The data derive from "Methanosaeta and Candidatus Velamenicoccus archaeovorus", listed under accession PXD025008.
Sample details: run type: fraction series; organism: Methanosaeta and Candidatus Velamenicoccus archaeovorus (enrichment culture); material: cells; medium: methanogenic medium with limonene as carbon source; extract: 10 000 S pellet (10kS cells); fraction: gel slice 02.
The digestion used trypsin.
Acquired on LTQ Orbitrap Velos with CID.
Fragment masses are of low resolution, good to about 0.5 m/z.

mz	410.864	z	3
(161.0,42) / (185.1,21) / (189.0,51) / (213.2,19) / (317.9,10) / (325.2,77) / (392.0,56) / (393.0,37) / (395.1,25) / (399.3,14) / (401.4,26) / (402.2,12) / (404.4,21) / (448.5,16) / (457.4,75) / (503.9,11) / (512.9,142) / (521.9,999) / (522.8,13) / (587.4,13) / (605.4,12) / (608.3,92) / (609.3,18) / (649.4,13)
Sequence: GMEELTQASHK
Confidence in the match: 90%
Lower-ranked matches: -
PTMs: none | Elemental formula: C50H83N15O19S | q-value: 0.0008 | Order not fixed by the main ion series: E4-Q7, A8-K11
Ions assigned: y8++ at 457.4 | y9++ at 521.9 | y10+++ at 392.0 | b2 at 189.0 | b7++ at 395.1 | y9-H2O++ at 512.9 | a2 at 161.0